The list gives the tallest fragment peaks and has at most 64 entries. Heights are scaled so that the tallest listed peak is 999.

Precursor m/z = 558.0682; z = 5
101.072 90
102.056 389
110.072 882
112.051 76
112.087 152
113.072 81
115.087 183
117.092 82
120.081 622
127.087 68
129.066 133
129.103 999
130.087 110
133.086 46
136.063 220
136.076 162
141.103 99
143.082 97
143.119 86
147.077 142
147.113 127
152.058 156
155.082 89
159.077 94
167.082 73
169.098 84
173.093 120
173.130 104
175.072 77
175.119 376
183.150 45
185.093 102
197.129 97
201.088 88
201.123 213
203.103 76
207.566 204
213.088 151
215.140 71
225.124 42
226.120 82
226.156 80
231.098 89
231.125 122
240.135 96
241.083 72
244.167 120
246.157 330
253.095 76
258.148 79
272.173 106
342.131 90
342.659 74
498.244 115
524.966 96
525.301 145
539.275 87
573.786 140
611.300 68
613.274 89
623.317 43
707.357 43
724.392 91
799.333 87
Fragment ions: 147.113 [y(1)], 244.167 [y(2)], 573.786 [y(10)++], 623.317 [y(11)++], 129.103 [y(1)-H2O], 130.087 [y(1)-NH3], 226.156 [y(2)-H2O], 225.124 [b(2)-H2O], 611.300 [b(5)-H2O], 724.392 [b(6)-H2O], 102.056 [a(1)], 215.140 [a(2)]
Assignment: EIEKEIPDEEAEEVTEEGDDKKPK
How sure: tentative, 60%

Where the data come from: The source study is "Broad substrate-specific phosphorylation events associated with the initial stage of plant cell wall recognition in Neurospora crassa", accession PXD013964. Taxonomy: Neurospora crassa. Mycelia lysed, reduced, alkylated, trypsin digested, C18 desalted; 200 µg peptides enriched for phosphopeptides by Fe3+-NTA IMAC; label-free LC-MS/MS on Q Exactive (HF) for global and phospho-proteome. The digesting enzyme was trypsin.